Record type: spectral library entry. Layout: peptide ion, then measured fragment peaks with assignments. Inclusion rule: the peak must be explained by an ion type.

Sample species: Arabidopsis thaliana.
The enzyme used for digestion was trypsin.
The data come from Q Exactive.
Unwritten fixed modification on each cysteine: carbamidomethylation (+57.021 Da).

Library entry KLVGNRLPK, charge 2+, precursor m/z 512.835
- [129.103, 100] (y1-H2O)
- [84.082, 82] (immonium K-NH3)
- [86.097, 30] (immonium L/I)
- [72.082, 19] (immonium V)
- [783.483, 18] (y7)
- [101.108, 11] (a1)
- [896.565, 9] (y8)
- [684.416, 9] (y6)
- [244.166, 8] (y2)
- [147.113, 8] (y1)
- [129.112, 7] (immonium R)
- [504.323, 6] (precursor-NH3 2+)
- [341.256, 6] (b3)
- [225.161, 5] (b2-NH3)
- [242.187, 4] (b2)
- [503.833, 4] (precursor-H2O 2+)
- [130.087, 4] (y1-NH3)
Confidence: 0.99

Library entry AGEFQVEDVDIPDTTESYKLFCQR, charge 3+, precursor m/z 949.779
- [1644.777, 100] (y13)
- [822.889, 98] (y13 2+)
- [258.108, 39] (b3)
- [1108.522, 28] (y18 2+)
- [879.439, 28] (y14 2+)
- [405.176, 21] (b4)
- [936.941, 21] (y15 2+)
- [533.237, 19] (b5)
- [723.366, 18] (y5)
- [1043.999, 18] (y17 2+)
- [1158.036, 17] (y19 2+)
- [1101.549, 17] (y8)
- [330.130, 16] (internal DVD)
- [986.477, 16] (y16 2+)
- [459.172, 14] (internal EDVD)
- [610.282, 14] (y4)
- [632.300, 13] (b6)
- [377.182, 13] (a4)
- [1432.675, 11] (y11)
- [230.114, 10] (a3)
Confidence: 0.99

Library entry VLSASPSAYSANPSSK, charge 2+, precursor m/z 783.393
- [1108.530, 100] (y11)
- [185.165, 49] (a2)
- [690.340, 33] (y7)
- [554.769, 30] (y11 2+)
- [213.161, 29] (b2)
- [129.102, 28] (y1-H2O)
- [1353.629, 25] (y14)
- [418.228, 24] (y4)
- [853.403, 23] (y8)
- [147.112, 19] (y1)
- [282.181, 18] (b3-H2O)
- [300.193, 18] (b3)
- [1195.573, 15] (y12)
- [1011.459, 15] (y10)
- [1266.596, 14] (y13)
- [130.085, 9] (y1-NH3)
Confidence: 0.99